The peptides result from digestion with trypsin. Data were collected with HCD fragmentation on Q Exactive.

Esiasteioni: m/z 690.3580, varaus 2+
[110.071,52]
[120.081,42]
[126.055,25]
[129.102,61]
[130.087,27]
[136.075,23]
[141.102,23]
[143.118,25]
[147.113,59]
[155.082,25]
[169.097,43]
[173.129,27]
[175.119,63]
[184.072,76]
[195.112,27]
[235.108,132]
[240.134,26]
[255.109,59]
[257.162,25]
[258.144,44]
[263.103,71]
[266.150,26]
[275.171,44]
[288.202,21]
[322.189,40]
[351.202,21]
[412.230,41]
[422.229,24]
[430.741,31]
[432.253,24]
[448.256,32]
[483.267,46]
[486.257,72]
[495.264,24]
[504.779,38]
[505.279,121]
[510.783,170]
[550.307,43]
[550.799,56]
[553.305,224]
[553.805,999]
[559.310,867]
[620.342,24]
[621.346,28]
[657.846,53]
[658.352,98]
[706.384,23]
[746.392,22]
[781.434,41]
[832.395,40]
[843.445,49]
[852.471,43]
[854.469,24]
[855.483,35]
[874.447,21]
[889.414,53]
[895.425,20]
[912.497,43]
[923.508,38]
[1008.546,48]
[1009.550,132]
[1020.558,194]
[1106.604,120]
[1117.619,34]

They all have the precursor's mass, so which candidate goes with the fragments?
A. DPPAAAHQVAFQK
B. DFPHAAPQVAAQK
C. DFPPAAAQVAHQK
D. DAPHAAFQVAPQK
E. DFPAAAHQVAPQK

C, that is, DFPPAAAQVAHQK.

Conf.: secure, 99%
What each peak is:
| m/z | ion |
|---|---|
| 110.07 | imm(H) |
| 120.08 | imm(F) |
| 129.10 | y1-H2O |
| 130.09 | y1-NH3 |
| 147.11 | y1 |
| 235.11 | a2 |
| 240.13 | int(PAA) |
| 257.16 | y2-H2O |
| 258.14 | y2-NH3 |
| 263.10 | b2 |
| 266.15 | int(PPA) |
| 275.17 | y2 |
| 412.23 | y3 |
| 483.27 | y4 |
| 510.78 | y10 2+ |
| 550.80 | y11-NH3 2+ |
| 559.31 | y11 2+ |
| 781.43 | y7 |
| 852.47 | y8 |
| 923.51 | y9 |
| 1020.56 | y10 |
| 1117.62 | y11 |